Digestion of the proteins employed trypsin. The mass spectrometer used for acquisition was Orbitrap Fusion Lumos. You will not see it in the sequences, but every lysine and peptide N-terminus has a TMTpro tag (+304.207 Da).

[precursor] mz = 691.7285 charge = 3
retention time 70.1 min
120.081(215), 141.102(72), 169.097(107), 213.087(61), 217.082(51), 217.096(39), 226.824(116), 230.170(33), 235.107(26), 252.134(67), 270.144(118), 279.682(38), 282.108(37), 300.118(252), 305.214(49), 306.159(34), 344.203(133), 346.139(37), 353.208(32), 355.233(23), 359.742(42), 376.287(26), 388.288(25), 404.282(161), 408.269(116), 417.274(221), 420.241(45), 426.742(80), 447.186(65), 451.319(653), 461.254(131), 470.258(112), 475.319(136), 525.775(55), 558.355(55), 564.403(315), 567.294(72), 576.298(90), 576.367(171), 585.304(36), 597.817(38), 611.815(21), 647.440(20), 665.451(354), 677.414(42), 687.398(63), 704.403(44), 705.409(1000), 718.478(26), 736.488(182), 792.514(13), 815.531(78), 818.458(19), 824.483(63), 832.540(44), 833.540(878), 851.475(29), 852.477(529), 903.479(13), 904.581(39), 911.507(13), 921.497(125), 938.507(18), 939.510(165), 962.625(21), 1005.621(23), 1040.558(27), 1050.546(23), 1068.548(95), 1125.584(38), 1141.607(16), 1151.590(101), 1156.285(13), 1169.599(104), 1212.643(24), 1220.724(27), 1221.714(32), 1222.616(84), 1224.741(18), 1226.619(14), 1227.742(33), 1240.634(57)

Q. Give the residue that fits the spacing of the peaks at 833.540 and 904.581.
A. The residue matching the gap of 71.041 is alanine (A), residue mass 71.037.

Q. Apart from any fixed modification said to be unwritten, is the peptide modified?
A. Modifications to report: none.

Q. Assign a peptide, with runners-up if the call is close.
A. VATEFSETAPATLK (99%)

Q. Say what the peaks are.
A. 120.081 immonium F | 141.102 AP-CO internal | 169.097 AP internal | 217.082 SE internal | 217.096 FS-H2O internal | 235.107 FS internal | 252.134 TAP-H2O internal | 270.144 TAP internal | 305.214 intact tag | 359.742 y4-H2O 2+ | 376.287 a1 | 404.282 b1 | 408.269 y5-H2O 2+ | 417.274 y5 2+ | 451.319 y1 | 475.319 b2 | 558.355 b3-H2O | 564.403 y2 | 576.367 b3 | 647.440 y3-H2O | 665.451 y3 | 677.414 a4 | 687.398 b4-H2O | 705.409 b4 | 718.478 y4-H2O | 736.488 y4 | 815.531 y5-H2O | 824.483 a5 | 833.540 y5 | 852.477 b5 | 904.581 y6 | 921.497 b6-H2O | 939.510 b6 | 1005.621 y7 | 1040.558 a7 | 1050.546 b7-H2O | 1068.548 b7 | 1141.607 a8 | 1151.590 b8-H2O | 1169.599 b8 | 1212.643 a9 | 1222.616 b9-H2O | 1240.634 b9

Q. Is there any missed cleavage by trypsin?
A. No missed sites.